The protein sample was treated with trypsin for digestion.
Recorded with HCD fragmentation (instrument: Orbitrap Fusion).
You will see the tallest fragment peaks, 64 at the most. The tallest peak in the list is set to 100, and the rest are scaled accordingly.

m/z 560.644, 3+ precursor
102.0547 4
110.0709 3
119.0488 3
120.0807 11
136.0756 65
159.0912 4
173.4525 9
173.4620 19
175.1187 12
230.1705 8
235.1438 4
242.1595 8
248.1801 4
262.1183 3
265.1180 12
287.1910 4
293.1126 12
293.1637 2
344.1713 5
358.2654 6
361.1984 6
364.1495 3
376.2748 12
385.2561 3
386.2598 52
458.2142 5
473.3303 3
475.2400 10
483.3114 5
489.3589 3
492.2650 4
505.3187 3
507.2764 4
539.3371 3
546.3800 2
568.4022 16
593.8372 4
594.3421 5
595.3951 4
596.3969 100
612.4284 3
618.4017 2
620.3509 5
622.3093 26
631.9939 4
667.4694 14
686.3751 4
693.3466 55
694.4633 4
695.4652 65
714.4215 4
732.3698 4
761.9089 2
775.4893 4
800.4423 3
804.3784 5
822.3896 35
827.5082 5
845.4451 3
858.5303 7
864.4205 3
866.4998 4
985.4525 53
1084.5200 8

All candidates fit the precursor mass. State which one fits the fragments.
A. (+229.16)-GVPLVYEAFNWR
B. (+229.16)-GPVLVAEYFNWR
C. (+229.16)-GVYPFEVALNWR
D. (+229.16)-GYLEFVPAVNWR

Answer A: (+229.16)-GVPLVYEAFNWR.

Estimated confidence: 99%
Peak labels: 596.3969 is b4 | 136.0756 is imm Y | 695.4652 is b5 | 693.3466 is y5 | 985.4525 is y7 | 386.2598 is b2 | 822.3896 is y6 | 622.3093 is y4 | 568.4022 is a4 | 667.4694 is a5 | 265.1180 is YE-CO internal | 175.1187 is y1 | 293.1126 is YE internal | 120.0807 is imm F | 475.2400 is y3 | 1084.5200 is y8 | 230.1705 is tag ion | 858.5303 is b6 | 358.2654 is a2 | 361.1984 is y2 | 483.3114 is b3 | 804.3784 is y6-H2O | 344.1713 is y2-NH3 | 458.2142 is y3-NH3 | 287.1910 is b1 | 159.0912 is imm W | 102.0547 is imm E | 364.1495 is YEA internal | 262.1183 is FN internal